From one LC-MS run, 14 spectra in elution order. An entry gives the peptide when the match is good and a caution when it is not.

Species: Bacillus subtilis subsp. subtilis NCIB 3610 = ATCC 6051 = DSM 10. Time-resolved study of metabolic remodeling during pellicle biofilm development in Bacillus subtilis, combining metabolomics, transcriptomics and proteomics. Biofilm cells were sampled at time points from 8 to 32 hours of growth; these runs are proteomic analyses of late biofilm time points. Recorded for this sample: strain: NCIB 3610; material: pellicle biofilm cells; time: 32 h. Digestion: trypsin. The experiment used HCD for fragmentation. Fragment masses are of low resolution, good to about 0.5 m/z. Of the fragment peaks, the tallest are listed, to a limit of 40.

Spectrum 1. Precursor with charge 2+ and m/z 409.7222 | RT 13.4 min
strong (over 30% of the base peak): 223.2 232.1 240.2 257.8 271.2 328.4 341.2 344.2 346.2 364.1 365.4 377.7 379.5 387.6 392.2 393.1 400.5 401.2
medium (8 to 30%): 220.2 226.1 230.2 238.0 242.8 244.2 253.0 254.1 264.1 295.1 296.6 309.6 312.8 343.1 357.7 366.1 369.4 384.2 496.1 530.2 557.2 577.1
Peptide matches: unidentified
Observed mass: 817.430 Da

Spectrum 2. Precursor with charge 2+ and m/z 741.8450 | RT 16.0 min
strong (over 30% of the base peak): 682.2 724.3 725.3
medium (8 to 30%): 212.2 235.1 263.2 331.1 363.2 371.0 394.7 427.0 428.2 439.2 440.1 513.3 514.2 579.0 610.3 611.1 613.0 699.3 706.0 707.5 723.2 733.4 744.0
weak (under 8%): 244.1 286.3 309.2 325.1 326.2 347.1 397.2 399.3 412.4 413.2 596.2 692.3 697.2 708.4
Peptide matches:
- VYNSNGDRVDTDK: 70%
Observed mass: 1481.675 Da
Fragment ions: 363.2 [y3]; 263.2 [b2]; 235.1 [a2]; 611.1 [y11^2]; 244.1 [y2-H2O]; 692.3 [y12^2]

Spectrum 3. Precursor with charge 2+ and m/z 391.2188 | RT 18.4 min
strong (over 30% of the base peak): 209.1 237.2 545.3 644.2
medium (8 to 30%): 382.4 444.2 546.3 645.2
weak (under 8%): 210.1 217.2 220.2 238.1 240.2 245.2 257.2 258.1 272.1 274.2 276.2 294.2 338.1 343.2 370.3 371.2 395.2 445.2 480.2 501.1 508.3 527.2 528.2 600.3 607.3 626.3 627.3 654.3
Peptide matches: no reliable match
Observed mass: 780.423 Da

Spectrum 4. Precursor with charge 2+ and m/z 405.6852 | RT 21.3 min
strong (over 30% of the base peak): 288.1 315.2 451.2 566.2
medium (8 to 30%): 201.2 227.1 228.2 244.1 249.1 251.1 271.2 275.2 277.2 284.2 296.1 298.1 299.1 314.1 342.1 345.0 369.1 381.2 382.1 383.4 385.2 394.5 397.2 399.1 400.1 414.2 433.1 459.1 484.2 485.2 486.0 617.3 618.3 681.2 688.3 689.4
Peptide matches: none found
Observed mass: 809.356 Da

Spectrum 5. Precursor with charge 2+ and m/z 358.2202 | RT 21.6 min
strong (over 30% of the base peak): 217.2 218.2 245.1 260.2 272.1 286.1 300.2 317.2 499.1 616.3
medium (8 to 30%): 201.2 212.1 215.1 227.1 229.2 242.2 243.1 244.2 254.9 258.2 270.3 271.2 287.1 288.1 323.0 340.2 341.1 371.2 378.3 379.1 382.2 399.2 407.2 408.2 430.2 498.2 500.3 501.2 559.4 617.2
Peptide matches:
- VGELVAK: 85%
Chemical formula: C32H58N8O10; Monoisotopic mass: 714.4276 Da; Mass error: -2.4 ppm; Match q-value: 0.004; Source protein: Large ribosomal subunit protein uL18 (rplR, P46899); Residues: 77-83; Observed mass: 714.426 Da
Fragment ions: 616.3 [y6]; 286.1 [b3]; 317.2 [y3]; 399.2 [b4]; 498.2 [b5]; 617.2 [y6 isotope]; 258.2 [a3]; 559.4 [y5]; 430.2 [y4]

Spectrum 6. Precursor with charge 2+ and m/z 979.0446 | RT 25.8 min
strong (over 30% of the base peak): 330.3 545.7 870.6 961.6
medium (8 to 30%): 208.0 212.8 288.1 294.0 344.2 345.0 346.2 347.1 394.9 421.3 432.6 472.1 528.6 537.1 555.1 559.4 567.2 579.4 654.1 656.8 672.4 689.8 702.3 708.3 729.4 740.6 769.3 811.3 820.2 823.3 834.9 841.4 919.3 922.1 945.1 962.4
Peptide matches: unknown
Observed mass: 1956.075 Da

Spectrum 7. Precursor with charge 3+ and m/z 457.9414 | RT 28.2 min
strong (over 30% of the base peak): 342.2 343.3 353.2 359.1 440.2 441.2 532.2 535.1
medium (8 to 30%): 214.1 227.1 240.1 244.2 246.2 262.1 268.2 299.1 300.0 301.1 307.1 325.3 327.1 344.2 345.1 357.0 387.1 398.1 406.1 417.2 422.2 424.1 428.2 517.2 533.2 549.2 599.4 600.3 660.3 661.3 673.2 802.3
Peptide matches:
- RFIDQLGAKPVK: 85%
Chemical formula: C63H106N18O16; Monoisotopic mass: 1370.8034 Da; Mass error: -0.8 ppm; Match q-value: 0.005; Source protein: Galactose-1-phosphate uridylyltransferase (galT, P39575); Residues: 498-509; Observed mass: 1370.802 Da
Fragment ions: 532.2 [b4]; 535.1 [y10^2]; 599.4 [y6]; 660.3 [b5]; 246.2 [y2]; 406.1 [y11^3]; 533.2 [b4 isotope]; 387.1 [b6^2]; 600.3 [y6 isotope]; 661.3 [b5 isotope]; 357.0 [y7^2 or y10^3]; 325.3 [y3-H2O]; 417.2 [b3]

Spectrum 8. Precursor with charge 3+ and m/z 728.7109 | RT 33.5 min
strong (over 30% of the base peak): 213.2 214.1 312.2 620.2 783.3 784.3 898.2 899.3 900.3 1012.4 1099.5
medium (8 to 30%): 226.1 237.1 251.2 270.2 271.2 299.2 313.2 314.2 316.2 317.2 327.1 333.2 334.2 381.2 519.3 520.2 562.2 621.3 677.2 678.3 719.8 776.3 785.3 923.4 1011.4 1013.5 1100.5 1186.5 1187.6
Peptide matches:
- IVSEAFLIGENEVYVTGTSR: 35%
- GNKVDVVKGEAYFVDSNSVR via the M+1 peak: 10%
More than one peptide fits the precursor and some of the fragments.
Observed mass: 2183.111 Da
Fragment ions for the first candidate: 213.2 [b2]; 783.3 [y7]; 620.2 [y6]; 1011.4 [y9]

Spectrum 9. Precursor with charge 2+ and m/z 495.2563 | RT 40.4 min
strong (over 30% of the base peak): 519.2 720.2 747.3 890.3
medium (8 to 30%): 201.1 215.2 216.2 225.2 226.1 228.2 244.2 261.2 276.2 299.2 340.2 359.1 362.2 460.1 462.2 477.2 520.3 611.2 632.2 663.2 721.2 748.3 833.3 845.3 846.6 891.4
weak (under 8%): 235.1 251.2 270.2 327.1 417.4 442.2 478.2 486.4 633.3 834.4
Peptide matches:
- ELDLGWTR: 95%
Chemical formula: C44H68N12O14; Monoisotopic mass: 988.4978 Da; Mass error: +0.3 ppm; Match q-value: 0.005; Source protein: Putative cysteine ligase BshC (bshC, P55342); Residues: 306-313; Observed mass: 988.498 Da
Fragment ions: 519.2 [y4]; 747.3 [y6]; 215.2 [a2]; 632.2 [y5]; 225.2 [b2-H2O]; 276.2 [y2]; 340.2 [b3-H2O]; 462.2 [y3]; 520.3 [y4 isotope]; 748.3 [y6 isotope]; 486.4 [precursor-H2O^2]; 251.2 [y4-H2O^2]; 633.3 [y5 isotope]

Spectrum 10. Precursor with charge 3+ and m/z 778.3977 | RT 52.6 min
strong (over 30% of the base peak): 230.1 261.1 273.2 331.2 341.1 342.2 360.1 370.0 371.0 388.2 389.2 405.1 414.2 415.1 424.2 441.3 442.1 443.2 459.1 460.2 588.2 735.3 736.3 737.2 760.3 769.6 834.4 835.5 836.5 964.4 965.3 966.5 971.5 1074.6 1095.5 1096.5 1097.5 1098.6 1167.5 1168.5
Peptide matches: no reliable match
Observed mass: 2332.171 Da

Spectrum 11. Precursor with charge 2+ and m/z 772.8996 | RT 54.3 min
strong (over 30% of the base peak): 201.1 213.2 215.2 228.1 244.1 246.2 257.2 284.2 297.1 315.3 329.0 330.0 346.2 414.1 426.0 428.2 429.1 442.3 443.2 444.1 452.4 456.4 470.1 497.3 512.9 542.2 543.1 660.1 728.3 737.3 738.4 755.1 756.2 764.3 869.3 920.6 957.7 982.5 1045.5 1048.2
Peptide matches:
- QWIENGM(ox)KIANPK: 45%
Observed mass: 1543.785 Da
Fragment ions: 297.1 [b2-H2O]; 542.2 [y5]; 244.1 [y2]; 428.2 [b3]; 728.3 [b6]; 315.3 [b2]

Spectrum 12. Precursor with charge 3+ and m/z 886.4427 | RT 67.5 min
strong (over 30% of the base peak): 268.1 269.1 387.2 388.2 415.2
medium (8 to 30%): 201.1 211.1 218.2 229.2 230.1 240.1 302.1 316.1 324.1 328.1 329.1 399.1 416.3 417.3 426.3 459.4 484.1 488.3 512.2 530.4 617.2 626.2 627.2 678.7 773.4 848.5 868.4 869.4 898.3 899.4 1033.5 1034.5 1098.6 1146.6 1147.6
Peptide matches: none found
Observed mass: 2656.306 Da

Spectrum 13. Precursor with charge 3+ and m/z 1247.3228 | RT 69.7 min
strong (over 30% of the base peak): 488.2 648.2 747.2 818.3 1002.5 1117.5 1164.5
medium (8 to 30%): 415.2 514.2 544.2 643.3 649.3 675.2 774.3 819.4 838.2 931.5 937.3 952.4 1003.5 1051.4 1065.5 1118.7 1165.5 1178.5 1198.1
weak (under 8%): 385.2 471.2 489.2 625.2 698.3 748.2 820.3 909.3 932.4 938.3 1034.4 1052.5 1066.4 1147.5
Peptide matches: unknown
Observed mass: 3738.947 Da

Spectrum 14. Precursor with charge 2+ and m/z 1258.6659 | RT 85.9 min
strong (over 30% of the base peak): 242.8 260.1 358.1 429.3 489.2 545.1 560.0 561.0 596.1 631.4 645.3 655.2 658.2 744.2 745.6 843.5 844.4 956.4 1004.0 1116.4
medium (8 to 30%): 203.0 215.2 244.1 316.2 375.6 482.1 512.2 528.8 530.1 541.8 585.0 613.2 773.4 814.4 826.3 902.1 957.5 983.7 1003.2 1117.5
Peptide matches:
- AMLEDIAVLTGGEVITEDLGLDLK via the M+1 peak: 90%
Chemical formula: C110H187N25O39S; Monoisotopic mass: 2514.3139 Da; Observed mass: 2515.317 Da (M+1 peak)
Fragment ions: 744.2 [b7]; 658.2 [y6]; 560.0 [b5]; 260.1 [y2]; 843.5 [b8]; 655.2 [b6-H2O]; 545.1 [y5]; 1116.4 [y10]; 956.4 [b9]; 316.2 [b3]; 1003.2 [y9]; 773.4 [y7]; 203.0 [b2]; 1117.5 [y10 isotope]; 902.1 [y8]; 826.3 [b8-NH3]; 957.5 [b9 isotope]